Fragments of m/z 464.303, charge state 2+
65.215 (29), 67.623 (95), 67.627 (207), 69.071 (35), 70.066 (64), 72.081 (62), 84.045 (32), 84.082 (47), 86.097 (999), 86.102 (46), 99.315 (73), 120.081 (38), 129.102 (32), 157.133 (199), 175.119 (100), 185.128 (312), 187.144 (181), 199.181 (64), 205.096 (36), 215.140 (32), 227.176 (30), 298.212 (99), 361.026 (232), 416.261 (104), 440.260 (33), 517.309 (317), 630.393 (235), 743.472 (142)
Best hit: IALLTIGAR (99%)
PTMs: none | Bonds covered: 5 of 8 | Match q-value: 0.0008 | Protein: Small ribosomal subunit protein uS7 (RPS5, P26783) | Order taken from the database: I1-A2, I6-A8
Peak annotations:
65.215 29 ?
67.623 95 ?
67.627 207 ?
69.071 35 ?
70.066 64 ?
72.081 62 ?
84.045 32 ?
84.082 47 ?
86.097 999 immonium L/I
86.102 46 ?
99.315 73 ?
120.081 38 ?
129.102 32 ?
157.133 199 a2
175.119 100 y1
185.128 312 b2
187.144 181 internal LT-CO
199.181 64 internal LL-CO
205.096 36 ?
215.140 32 internal LT
227.176 30 internal LL
298.212 99 b3
361.026 232 ?
416.261 104 y4
440.260 33 ?
517.309 317 y5
630.393 235 y6
743.472 142 y7

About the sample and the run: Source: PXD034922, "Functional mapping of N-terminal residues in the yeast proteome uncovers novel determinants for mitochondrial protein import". Sample species: Saccharomyces cerevisiae. Conditions of this sample: strain: BY4741; material: cells; genotype: ARD1-protein A tagged; treatment: bait Ard1p (NatA); extract: IgG affinity purification of translating ribosomes (sel-TRAP). Cleavage enzyme: trypsin. Measured on Q Exactive (HCD).